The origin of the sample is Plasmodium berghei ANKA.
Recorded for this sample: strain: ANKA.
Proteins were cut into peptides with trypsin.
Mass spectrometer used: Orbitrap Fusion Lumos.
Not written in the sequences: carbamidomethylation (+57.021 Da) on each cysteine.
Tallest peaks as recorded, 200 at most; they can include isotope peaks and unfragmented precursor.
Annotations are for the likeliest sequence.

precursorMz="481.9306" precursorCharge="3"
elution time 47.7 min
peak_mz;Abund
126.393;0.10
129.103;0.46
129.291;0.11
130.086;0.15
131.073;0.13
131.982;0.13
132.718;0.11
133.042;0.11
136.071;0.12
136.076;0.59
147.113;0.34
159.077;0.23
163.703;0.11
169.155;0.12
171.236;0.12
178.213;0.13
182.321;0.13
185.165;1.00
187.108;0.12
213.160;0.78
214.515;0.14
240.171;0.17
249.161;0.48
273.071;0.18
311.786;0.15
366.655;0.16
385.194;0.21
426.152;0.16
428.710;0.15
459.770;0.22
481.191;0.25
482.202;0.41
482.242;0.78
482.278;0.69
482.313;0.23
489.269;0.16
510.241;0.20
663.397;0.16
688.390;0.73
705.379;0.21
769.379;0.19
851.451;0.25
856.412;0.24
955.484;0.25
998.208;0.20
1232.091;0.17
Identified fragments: 769.379 y7; 385.194 y7++; 856.412 y8; 428.710 y8++; 510.241 y9++; 213.160 b2; 705.379 y7-CH4SO; 185.165 a2; 136.076 immonium Y
Possible sequences:
- LVIVYSPM[Oxidation]HGVGR, 0.90
Molecular formula: C65H106N18O17S
Calculated mass: 1442.7704 Da
Species: Plasmodium berghei
Measured neutral mass: 1442.770 Da
Stretches of unproven order: L1-V2, I3-V4, P7-R13